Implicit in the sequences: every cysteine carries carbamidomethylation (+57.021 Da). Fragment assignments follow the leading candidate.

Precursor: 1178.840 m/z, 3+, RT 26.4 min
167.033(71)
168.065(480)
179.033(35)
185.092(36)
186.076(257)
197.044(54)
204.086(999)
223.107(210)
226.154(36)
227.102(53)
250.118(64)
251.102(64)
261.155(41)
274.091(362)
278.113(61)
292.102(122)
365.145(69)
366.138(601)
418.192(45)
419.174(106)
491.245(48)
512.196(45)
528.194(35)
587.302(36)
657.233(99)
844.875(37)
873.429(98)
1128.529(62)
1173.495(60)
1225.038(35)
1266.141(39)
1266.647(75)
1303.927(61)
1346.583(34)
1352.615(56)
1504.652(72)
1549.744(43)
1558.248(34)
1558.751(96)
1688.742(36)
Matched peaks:
261.16: y2
491.25: y4
873.43: y8
1688.74: y15
844.88: y15²⁺
1225.04: y22²⁺
1346.58: y24²⁺
251.10: b2
365.15: b3
223.11: a2
Best candidate: SYNYSDLDQSNVTEETPEGEEHHPVADTENK, probability 0.90
Modified residues: none
Elemental formula: C147H216N40O62
Calculated mass: 3533.4979 Da
Cleavages seen: 8 of 30
Precursor neutral mass: 3533.498 Da
Termini: one end was not made by the enzyme
Order taken from the database: S1-Y2, Y4-L7, D8-Q9, S10-T16, P17-H23, P24-D27, T28-E29, N30-K31

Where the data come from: The proteins underwent trypsin digestion. Spectra were acquired by HCD fragmentation.